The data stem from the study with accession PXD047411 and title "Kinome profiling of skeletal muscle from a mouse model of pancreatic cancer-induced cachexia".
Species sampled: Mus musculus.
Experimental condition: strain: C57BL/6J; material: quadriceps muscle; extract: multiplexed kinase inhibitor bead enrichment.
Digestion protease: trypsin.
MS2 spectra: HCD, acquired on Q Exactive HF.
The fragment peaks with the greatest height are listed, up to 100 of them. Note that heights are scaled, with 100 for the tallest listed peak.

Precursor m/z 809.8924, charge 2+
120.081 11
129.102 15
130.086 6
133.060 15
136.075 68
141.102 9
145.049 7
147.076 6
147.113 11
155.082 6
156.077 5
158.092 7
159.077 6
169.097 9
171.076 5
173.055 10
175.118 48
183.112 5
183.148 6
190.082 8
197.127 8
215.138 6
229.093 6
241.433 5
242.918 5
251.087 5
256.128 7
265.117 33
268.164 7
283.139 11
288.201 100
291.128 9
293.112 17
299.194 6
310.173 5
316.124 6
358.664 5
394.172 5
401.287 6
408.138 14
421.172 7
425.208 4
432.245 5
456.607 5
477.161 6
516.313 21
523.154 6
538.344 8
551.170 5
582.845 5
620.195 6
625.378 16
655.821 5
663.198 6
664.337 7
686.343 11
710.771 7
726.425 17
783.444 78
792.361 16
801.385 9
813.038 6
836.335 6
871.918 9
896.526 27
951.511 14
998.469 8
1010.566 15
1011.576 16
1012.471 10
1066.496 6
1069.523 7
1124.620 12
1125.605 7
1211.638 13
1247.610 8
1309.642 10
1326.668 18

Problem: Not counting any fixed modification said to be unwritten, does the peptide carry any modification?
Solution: No modification to report.

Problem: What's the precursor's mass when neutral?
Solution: Evaluating 2 × (m/z − 1.00728) gives 1617.770 Da.

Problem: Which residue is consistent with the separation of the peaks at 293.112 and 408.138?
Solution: The gap amounts to 115.026; the matching residue is aspartate (D) at residue mass 115.027.

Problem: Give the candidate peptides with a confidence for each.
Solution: YEDSNNLGTSHLLR
Estimated probability: 99%

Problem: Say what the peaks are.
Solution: 136.08 = Y immonium, 158.09 = y1-NH3, 159.08 = int(GT), 175.12 = y1, 229.09 = int(NN), 265.12 = a2, 288.20 = y2, 293.11 = b2, 316.12 = int(SNN), 401.29 = y3, 408.14 = b3, 477.16 = b4-H2O, 538.34 = y4, 625.38 = y5, 726.43 = y6, 783.44 = y7, 801.39 = prec-NH3^2, 836.34 = b7, 896.53 = y8, 1010.57 = y9, 1011.58 = y9 isotope, 1124.62 = y10, 1211.64 = y11, 1309.64 = y12-NH3, 1326.67 = y12

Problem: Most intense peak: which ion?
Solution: You are looking at y2 at m/z 288.201, which corresponds to the last 2 residues (LR), charge 1+.

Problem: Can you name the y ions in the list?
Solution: y1, y2, y3, y4, y5, y6, y7, y8, y9, y10, y11 and y12.

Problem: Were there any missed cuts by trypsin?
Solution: None present.